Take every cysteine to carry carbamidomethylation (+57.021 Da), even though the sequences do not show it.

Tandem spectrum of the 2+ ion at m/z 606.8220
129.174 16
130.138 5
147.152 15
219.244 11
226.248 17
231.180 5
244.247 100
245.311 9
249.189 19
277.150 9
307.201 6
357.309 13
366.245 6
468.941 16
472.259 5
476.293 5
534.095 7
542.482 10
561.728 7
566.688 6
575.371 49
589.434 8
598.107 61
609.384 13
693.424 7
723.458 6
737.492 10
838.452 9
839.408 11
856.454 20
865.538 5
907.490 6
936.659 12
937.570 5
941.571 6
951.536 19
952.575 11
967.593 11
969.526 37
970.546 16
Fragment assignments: none
Match: EFAQKHDIPK [low, 60%]
Precursor neutral mass: 1211.629 Da

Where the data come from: Conditions of this sample: run type: standard. Tandem mass spectra were obtained by HCD. Sample: chemically synthesised peptides.